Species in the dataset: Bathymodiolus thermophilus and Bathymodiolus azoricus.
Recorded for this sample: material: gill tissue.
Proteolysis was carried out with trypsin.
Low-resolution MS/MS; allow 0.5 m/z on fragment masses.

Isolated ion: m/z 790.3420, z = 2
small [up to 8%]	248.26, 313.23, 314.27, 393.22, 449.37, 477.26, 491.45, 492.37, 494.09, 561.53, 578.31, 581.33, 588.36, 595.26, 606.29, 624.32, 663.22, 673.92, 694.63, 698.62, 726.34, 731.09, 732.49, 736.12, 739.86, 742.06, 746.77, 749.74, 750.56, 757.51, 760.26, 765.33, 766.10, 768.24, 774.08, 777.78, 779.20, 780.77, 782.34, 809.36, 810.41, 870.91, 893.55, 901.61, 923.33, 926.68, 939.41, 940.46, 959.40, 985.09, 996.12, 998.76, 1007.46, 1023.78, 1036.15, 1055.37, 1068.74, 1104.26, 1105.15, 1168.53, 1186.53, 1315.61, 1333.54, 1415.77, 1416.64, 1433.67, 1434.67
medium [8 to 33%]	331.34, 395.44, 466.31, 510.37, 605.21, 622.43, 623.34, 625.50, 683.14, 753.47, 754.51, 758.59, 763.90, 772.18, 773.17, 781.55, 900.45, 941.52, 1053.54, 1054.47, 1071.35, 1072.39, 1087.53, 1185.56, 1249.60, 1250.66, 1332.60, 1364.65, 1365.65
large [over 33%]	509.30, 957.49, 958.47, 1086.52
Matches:
  TNDYEGM(+15.99)MINFTK	99%
Modifications: oxidation on M7
Calculated monoisotopic mass: 1578.6694 Da
Precursor error: +0.0 ppm
Matched intensity: 68%
Bond coverage: 12 of 12
Precursor neutral mass: 1578.669 Da
Order taken from the database: none
Matched peaks:
* 248.26 = y2
* 395.44 = y3
* 509.30 = y4
* 622.43 = y5
* 753.47 = y6
* 900.45 = y7
* 957.49 = y8
* 1086.52 = y9
* 1249.60 = y10
* 625.50 = y10++
* 1364.65 = y11
* 683.14 = y11++
* 739.86 = y12++
* 331.34 = b3
* 623.34 = b5
* 1071.35 = b9
* 1185.56 = b10
* 1332.60 = b11
* 1433.67 = b12
* 492.37 = y4-NH3
* 313.23 = b3-H2O
* 314.27 = b3-NH3
* 477.26 = b4-NH3
* 605.21 = b5-H2O
* 663.22 = b6-NH3
* 809.36 = b7-H2O
* 1053.54 = b9-H2O
* 1054.47 = b9-NH3
* 1168.53 = b10-NH3
* 1315.61 = b11-NH3
* 1416.64 = b12-NH3
* 466.31 = a4
* 595.26 = a5
* 781.55 = precursor-H2O++
* 510.37 = y4 isotope
* 624.32 = b5 isotope
* 754.51 = y6 isotope
* 901.61 = y7 isotope
* 1055.37 = b9-NH3 isotope
* 1072.39 = b9 isotope
* 1087.53 = y9 isotope
* 1186.53 = b10 isotope
* 1250.66 = y10 isotope
* 1333.54 = b11 isotope
* 1365.65 = y11 isotope
* 1434.67 = b12 isotope